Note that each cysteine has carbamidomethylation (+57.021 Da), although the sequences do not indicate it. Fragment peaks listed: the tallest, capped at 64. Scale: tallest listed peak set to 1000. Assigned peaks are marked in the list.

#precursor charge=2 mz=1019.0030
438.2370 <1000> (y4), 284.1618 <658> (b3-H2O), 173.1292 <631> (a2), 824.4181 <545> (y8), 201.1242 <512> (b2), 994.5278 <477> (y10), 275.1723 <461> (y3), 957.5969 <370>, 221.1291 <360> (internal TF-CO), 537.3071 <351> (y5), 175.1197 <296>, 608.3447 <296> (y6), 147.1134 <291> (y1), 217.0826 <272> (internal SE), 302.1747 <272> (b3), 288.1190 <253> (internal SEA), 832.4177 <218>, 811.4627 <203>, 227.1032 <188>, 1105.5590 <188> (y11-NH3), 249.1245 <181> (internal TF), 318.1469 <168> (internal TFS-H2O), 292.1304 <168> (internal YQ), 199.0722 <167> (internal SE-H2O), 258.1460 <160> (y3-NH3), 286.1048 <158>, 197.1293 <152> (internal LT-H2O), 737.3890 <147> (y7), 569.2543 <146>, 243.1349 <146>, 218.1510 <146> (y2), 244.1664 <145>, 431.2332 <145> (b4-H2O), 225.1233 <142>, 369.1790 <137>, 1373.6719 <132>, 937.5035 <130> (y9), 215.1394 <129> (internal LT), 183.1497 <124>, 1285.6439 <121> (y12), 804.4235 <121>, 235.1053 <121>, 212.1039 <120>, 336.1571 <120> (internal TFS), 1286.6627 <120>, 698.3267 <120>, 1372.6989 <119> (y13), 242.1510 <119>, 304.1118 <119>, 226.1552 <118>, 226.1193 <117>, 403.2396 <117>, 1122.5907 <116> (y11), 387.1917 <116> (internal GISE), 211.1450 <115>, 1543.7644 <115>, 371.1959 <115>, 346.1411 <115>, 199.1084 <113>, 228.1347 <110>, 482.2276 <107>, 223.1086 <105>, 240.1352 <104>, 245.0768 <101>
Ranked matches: {"SLTFSESYQGISEAVYGAK": 0.99}
PTMs: none
Molecular formula: C91H137N21O32
Theoretical neutral mass: 2035.9739 Da
Error: +8.6 ppm
Bonds covered: 15 of 18
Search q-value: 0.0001
Protein match: Serpin domain-containing protein (H0UTW7)
Order taken from the database: S1-L2, F4-E6

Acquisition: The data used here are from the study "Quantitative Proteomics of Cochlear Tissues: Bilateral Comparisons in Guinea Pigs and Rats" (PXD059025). The study's record names Rattus norvegicus and Cavia porcellus. Whole cochlea protein extraction, SDS-PAGE separation (about 90 µg protein), in-gel trypsin digestion of gel slices; nanoLC (UltiMate 3000) on Q Exactive Orbitrap, data-dependent top-10 MS/MS, label-free. Sample details: run type: fraction series; material: cochlea (whole tissue); health: healthy; extract: SDS-PAGE in-gel trypsin digest; fraction: gel slice 4. The proteins had been digested by trypsin. The fragmentation method was HCD, and the measurements were made on Q Exactive.